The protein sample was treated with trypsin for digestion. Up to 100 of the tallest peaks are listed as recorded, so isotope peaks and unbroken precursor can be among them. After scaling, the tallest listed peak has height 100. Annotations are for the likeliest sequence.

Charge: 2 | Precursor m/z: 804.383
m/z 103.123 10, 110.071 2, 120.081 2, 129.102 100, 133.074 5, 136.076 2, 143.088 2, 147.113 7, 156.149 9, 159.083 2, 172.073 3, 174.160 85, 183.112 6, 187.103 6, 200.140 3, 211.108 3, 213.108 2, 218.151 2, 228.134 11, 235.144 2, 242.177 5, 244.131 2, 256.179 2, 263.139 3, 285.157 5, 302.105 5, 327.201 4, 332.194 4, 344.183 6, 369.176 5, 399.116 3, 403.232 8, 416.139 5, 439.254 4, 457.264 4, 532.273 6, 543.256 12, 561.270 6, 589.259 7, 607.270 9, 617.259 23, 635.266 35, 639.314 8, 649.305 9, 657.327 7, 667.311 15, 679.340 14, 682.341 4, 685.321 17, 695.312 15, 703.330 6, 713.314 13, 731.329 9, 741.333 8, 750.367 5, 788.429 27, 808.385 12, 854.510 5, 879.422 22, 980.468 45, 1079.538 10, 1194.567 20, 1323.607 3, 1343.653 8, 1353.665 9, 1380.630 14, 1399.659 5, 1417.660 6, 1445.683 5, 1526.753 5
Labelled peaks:
147.113	y1+ +K
218.151	y2+ +A
332.194	y3+ +N
403.232	y4+ +A
532.273	y5+ +E
679.340	y6+ +F
808.385	y7+ +E
879.422	y8+ +A
980.468	y9+ +T
1079.538	y10+ +V
1194.567	y11+ +D
1323.607	y12+ +E
1380.630	y13+ +G
228.134	b2+ +LN
285.157	b3+ +G
129.102	y1-H2O+
211.108	b2-NH3+
200.140	a2+
416.139	int. NGED
120.081	imm. F
Best match: LNGEDVTAEFEANAK (confidence 99%)
Modified residues: none
Formula: C68H106N18O27
Theoretical neutral mass: 1606.7475 Da
Matched intensity: 39%
Bonds covered: 13 of 14
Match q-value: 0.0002
Stretches of unproven order: L1-N2